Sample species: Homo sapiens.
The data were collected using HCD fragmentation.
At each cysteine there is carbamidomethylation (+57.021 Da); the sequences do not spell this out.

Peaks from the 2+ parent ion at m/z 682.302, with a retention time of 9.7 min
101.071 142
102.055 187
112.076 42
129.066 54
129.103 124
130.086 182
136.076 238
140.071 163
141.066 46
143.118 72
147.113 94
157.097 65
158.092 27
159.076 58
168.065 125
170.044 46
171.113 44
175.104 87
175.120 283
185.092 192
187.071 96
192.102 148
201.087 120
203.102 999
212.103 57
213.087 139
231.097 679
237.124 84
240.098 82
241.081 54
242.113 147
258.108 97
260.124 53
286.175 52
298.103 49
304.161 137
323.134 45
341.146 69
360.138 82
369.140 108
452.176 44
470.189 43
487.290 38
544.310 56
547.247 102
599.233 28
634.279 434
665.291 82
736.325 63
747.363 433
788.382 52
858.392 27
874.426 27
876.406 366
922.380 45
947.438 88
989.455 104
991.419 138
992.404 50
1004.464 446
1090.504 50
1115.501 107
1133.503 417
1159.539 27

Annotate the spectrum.
175.120 = y1 +R, 304.161 = y2 +E, 547.247 = y4 +NE, 634.279 = y5 +S, 747.363 = y6 +L, 876.406 = y7 +E, 947.438 = y8 +A, 1004.464 = y9 +G, 1133.503 = y10 +Q[+0.9840], 231.097 = b2 +TE, 360.138 = b3 +Q[+0.9840], 158.092 = y1-NH3, 858.392 = y7-H2O, 1115.501 = y10-H2O, 213.087 = b2-H2O, 470.189 = b5-H2O, 599.233 = b6-H2O, 203.102 = a2, 101.071 = internal-GA-CO, 129.066 = internal-GA, 159.076 = internal-Q[+0.9840]G-CO, 187.071 = internal-Q[+0.9840]G, 201.087 = internal-AE, 258.108 = internal-Q[+0.9840]GA, 102.055 = immonium E

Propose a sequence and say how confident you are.
TEQ[+0.9840]GAELSNEER (confidence 99%)

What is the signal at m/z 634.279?
m/z 634.279, ion y5, the last 5 residues (SNEER), charge 1+.